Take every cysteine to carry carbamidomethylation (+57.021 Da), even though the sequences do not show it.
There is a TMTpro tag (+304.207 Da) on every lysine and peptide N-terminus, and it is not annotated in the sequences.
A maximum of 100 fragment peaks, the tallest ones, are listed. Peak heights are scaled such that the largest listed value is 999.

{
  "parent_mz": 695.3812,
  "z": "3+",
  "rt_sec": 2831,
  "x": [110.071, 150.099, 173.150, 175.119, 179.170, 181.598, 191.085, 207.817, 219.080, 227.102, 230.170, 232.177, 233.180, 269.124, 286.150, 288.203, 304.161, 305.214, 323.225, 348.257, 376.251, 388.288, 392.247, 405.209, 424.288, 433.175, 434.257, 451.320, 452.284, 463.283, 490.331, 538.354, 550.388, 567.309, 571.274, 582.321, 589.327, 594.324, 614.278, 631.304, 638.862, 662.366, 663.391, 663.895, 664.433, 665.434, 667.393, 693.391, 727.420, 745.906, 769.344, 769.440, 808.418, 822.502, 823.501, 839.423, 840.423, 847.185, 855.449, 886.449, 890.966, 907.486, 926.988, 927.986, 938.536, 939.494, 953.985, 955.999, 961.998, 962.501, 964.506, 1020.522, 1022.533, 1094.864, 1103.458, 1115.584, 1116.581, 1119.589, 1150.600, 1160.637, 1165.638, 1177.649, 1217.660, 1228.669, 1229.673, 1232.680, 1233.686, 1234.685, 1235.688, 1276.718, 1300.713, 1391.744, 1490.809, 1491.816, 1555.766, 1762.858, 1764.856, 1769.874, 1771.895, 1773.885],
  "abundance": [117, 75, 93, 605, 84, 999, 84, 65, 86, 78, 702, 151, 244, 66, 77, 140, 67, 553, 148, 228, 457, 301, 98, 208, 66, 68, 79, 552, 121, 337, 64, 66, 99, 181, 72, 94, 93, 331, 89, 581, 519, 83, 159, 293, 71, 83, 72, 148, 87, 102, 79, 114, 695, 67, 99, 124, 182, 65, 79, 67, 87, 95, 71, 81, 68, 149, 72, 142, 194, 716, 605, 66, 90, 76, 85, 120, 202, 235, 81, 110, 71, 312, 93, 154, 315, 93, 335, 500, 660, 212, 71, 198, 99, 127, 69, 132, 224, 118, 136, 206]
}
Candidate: ASMVDVGGKPETER
How sure: 0.99
Also possible: n/a
Mods: only the fixed ones
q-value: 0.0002
Fragment matches:
y1: 175.119
y2: 304.161
y3: 405.209
y5: 631.304
y8: 1177.649
y8++: 589.327
y9: 1276.718
y9++: 638.862
y10: 1391.744
y11: 1490.809
y11++: 745.906
b1: 376.251
b2: 463.283
b3: 594.324
b4: 693.391
b5: 808.418
b6: 907.486
b7: 964.506
b9++: 727.420
y2-H2O: 286.150
y5-NH3: 614.278
a1: 348.257
SMVD internal: 433.175
intact tag: 305.214
y11 isotope: 1491.816

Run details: organism=Mus musculus. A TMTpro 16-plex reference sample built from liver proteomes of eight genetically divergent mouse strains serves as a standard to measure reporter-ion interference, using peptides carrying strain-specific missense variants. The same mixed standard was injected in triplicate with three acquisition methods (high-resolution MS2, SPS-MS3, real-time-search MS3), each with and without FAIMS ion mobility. Conditions of this sample: material: liver; mixed channels: liver from 8 mouse strains (129S1/SvImJ, A/J, C57BL/6J, CAST/EiJ, NOD/ShiLtJ, NZO/HlLtJ, PWK/PhJ, WSB/EiJ). The protease here was trypsin. Tandem mass spectra were obtained on Orbitrap Eclipse by means of HCD fragmentation.